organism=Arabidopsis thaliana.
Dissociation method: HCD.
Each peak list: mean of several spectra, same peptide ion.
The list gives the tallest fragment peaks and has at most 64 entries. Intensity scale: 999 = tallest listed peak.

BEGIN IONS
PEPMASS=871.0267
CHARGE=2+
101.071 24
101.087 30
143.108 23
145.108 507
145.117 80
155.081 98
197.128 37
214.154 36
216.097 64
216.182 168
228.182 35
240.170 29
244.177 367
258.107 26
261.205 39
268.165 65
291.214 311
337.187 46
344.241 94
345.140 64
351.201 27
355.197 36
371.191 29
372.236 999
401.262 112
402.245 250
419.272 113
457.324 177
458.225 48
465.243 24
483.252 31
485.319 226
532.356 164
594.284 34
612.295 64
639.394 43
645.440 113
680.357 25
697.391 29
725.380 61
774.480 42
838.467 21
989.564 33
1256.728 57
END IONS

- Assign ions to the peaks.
  y1 (291.214), y2 (419.272), y3 (532.356), y4 (645.440), y5 (774.480), y7 (989.564), y10 (1256.728), b1 (244.177), b2 (372.236), b3 (485.319), b5 (639.394), y2-H2O (401.262), y2-NH3 (402.245), a1 (216.182), a2 (344.241), a3 (457.324), int. PG (155.081), int. SQ (216.097), int. QE (258.107), int. LPG (268.165), int. SQE (345.140), int. PGLS (355.197), int. QEL (371.191), int. LSQE (458.225), int. PGLSQ (483.252), int. PGLSQE (612.295), imm Q (101.071), intact tag (145.108)

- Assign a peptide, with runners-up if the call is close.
    (itraq4)-VQLPGLSQELLQK(itraq4): very strong, 99%